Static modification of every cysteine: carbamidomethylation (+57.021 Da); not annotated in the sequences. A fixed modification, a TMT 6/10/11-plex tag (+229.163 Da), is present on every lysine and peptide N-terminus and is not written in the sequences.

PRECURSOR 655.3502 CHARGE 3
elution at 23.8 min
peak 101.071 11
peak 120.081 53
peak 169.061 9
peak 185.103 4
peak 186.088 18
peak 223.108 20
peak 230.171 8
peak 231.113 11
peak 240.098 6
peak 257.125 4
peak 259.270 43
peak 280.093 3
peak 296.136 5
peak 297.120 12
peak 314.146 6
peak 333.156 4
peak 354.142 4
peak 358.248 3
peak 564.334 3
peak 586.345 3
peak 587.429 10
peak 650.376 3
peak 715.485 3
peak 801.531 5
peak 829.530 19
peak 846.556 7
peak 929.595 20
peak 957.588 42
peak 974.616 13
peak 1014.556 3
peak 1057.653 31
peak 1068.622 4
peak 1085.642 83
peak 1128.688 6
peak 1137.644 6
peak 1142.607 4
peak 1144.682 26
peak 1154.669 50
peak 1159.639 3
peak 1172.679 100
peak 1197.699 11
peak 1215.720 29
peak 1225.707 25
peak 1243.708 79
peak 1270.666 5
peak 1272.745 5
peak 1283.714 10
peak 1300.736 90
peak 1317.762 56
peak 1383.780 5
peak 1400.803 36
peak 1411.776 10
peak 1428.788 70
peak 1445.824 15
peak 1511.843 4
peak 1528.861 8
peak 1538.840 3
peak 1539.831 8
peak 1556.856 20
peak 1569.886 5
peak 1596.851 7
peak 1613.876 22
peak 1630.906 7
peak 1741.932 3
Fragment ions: 223.108 = y2 +FG, 587.429 = b1 +K, 715.485 = b2 +Q, 358.248 = b2^2, 829.530 = b3 +N, 957.588 = b4 +Q, 1085.642 = b5 +Q, 1172.679 = b6 +S, 1243.708 = b7 +A, 1300.736 = b8 +G, 1428.788 = b9 +Q, 1556.856 = b10 +Q, 1613.876 = b11 +G, 1741.932 = b12 +Q, 333.156 = y3-18, 1068.622 = b5-17, 1154.669 = b6-18, 1225.707 = b7-18, 1283.714 = b8-17, 1411.776 = b9-17, 1538.840 = b10-18, 1539.831 = b10-17, 1596.851 = b11-17, 801.531 = a3, 929.595 = a4, 1057.653 = a5, 1144.682 = a6, 1215.720 = a7, 1272.745 = a8, 1400.803 = a9, 1528.861 = a10, 186.088 = int(GQ), 257.125 = int(QQ), 314.146 = int(GQQ), 101.071 = Q immonium, 120.081 = F immonium, 230.171 = cleaved tag
Suggested sequence: KQNQQSAGQQGQFG - 0.99
Modified residues: only the fixed ones; Monoisotopic mass: 1963.0277 Da; Precursor error: +0.5 ppm; Backbone bonds with an ion: 12 of 13; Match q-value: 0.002; Protein's organism: Bacillus subtilis; Neutral mass: 1963.029 Da; Termini: one end was not made by the enzyme; Stretches of unproven order: F13-G14

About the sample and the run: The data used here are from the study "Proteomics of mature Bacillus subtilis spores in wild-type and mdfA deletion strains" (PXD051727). Organism(s): Bacillus subtilis PY79. Experimental condition: strain: PY79; material: mature spores; extract: high pH reversed-phase peptide fraction; fraction: 5. Protease used: trypsin. MS used: Orbitrap Fusion.